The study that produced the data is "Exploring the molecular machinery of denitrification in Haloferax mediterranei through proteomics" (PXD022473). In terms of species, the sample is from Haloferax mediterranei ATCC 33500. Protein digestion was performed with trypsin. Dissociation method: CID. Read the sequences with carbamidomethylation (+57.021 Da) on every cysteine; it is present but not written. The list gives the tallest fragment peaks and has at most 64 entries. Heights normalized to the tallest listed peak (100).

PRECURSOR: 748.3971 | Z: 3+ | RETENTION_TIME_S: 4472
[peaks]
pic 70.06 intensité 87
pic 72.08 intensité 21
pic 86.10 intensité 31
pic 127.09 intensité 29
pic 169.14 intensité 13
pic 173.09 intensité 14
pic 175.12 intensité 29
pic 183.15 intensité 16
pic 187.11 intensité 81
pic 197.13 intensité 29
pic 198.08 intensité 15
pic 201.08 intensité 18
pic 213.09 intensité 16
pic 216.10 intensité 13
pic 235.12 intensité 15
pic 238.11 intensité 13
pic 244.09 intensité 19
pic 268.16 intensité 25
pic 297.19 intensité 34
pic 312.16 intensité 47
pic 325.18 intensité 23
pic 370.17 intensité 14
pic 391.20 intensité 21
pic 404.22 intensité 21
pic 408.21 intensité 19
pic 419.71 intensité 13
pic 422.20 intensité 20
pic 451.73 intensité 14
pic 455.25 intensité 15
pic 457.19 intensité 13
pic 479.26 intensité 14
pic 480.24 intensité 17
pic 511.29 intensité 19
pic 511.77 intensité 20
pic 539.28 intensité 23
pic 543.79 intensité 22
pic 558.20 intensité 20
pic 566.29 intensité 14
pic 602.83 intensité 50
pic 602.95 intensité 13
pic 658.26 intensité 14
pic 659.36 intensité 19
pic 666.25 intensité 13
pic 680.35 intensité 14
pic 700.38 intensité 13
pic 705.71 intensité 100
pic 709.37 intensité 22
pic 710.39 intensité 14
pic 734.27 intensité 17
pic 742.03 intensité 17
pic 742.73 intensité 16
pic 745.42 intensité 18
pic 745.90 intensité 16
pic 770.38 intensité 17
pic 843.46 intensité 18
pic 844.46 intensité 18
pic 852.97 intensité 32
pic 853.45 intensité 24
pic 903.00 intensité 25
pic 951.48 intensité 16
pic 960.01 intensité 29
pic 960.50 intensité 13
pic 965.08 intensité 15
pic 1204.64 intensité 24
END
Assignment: GAPVDVNTATLPIGDLPHATQR
Confidence: good
Next best: none found
Monoisotopic mass: 2242.1706 Da
Precursor error: -0.5 ppm
Intensity explained: 48%
Cleavages seen: 8 of 21
Precursor neutral mass: 2242.169 Da
Order not shown by the fragments: G1-A2, P3-V4, D5-V6, N7-T8, A9-T10, P12-L16, P17-Q21
Peak labels: 70.06 = imm P, 72.08 = imm V, 86.10 = imm L/I, 175.12 = y1, 268.16 = APV internal, 297.19 = a4, 312.16 = PVD internal, 325.18 = b4, 422.20 = b5-H2O, 511.29 = a6, 539.28 = b6, 602.83 = y11 2+, 659.36 = y12 2+, 705.71 = y20 3+, 709.37 = y6, 742.73 = parent-NH3 3+, 745.42 = y14 2+, 844.46 = y16-NH3 2+, 852.97 = y16 2+, 951.48 = y18-NH3 2+, 960.01 = y18 2+, 1204.64 = y11